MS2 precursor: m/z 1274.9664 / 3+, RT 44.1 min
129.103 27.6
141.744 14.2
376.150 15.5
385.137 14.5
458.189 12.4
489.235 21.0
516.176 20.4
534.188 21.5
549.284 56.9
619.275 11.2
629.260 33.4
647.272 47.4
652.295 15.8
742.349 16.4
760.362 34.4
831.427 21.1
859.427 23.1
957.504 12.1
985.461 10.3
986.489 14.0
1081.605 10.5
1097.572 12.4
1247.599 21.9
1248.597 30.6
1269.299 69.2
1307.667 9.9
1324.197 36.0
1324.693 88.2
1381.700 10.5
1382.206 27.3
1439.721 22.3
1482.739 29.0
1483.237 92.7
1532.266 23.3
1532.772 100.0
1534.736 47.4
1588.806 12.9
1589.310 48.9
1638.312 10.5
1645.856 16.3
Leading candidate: EGSEMLIVSDDPSKVEAAFGVKPEGTSVWLDGVMSR
Confidence in the match: fairly confident
Other candidates: nothing close
PTMs: none; Chemical formula: C166H264N42O57S2; Monoisotopic mass: 3821.8492 Da; Share of listed intensity explained: 60%; Bonds covered: 9 of 35; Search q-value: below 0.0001; Taxon: Nitratidesulfovibrio vulgaris; Measured neutral mass: 3821.877 Da; Residues the ladder does not order: E1-M5, S9-D10, P12-V21, K22-E24, G25-D31, G32-R36
Fragment annotation: y5 = 549.28, y12 = 1307.67, y15^2+ = 831.43, y25^2+ = 1324.20, y26^2+ = 1381.70, y28^2+ = 1482.74, y29^2+ = 1532.27, y30^2+ = 1588.81, b5 = 534.19, b6 = 647.27, b7 = 760.36, b8 = 859.43, b4-18 = 385.14, b5-18 = 516.18, b6-18 = 629.26, b7-18 = 742.35, a6 = 619.28, parent-17^3+ = 1269.30, y25^2+ isotope = 1324.69, y26^2+ isotope = 1382.21, y28^2+ isotope = 1483.24

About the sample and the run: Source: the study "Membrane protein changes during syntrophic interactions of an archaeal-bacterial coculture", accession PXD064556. The study covers Nitratidesulfovibrio vulgaris str. Hildenborough and Methanococcus maripaludis S2. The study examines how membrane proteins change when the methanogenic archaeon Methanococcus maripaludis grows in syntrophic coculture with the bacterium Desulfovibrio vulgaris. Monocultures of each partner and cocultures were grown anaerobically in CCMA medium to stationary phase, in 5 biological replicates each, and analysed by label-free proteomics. Recorded for this sample: material: whole cells; medium: CCMA medium, anaerobic, 37 °C; time: stationary phase. Peptides were produced with trypsin as the protease. Fragmentation was carried out by HCD, with Orbitrap Exploris 480 as the instrument.